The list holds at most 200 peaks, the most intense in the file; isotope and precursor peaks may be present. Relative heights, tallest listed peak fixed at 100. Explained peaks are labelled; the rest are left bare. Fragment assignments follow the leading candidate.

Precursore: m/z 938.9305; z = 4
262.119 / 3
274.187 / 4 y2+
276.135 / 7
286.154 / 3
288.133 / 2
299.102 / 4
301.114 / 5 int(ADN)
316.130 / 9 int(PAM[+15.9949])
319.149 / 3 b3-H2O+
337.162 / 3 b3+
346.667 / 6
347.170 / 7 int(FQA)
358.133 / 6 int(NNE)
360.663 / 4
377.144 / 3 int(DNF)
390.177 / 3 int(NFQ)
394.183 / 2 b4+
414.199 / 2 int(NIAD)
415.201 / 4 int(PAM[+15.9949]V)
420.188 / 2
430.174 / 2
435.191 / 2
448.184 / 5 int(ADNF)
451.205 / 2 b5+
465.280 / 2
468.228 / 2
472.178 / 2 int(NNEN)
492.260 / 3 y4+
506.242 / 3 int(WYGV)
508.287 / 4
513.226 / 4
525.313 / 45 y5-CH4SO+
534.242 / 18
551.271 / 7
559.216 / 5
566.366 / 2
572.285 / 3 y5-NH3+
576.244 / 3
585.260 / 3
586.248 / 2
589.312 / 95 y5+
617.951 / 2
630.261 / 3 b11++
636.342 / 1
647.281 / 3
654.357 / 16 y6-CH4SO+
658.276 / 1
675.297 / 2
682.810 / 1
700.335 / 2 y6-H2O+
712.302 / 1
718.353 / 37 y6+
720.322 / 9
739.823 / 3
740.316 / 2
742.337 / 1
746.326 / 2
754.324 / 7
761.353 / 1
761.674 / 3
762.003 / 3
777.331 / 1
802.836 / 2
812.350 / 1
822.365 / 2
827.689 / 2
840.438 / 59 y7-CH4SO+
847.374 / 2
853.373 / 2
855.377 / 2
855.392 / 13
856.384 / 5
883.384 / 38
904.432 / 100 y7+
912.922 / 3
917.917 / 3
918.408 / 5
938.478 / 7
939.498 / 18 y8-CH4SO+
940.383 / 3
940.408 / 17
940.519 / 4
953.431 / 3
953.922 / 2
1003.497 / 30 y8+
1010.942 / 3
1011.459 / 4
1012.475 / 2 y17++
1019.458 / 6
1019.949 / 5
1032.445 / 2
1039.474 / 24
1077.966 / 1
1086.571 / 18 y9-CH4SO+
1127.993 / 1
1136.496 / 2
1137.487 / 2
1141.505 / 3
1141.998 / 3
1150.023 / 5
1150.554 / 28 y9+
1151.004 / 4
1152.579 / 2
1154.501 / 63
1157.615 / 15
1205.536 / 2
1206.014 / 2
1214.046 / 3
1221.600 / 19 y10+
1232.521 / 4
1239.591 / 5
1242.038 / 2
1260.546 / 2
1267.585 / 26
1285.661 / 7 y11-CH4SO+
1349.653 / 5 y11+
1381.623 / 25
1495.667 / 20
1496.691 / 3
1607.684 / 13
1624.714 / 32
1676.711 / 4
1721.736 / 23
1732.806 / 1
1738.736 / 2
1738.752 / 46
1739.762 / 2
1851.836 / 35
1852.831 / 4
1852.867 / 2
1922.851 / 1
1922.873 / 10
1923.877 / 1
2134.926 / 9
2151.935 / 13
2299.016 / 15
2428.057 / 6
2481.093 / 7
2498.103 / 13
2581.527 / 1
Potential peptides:
1. HAQGGM[+57.0215]WYGVDINNENIADNFQAFVWEPAM[+15.9949]VR, 0.20
2. HAQGGMWYGVD[+57.0215]INNENIADNFQAFVWEPAM[+15.9949]VR, 0.15
The site of the modification is ambiguous.
Neutral mass: 3751.693 Da

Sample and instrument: Source organism: Mus musculus. Sample conditions: material: testis; genotype: wild type; extract: PDCD5 immunoprecipitate. The protease used was trypsin. Data were collected on Q Exactive Plus. Processing: isotope clusters collapsed and converted to charge 1; other peaks left as measured.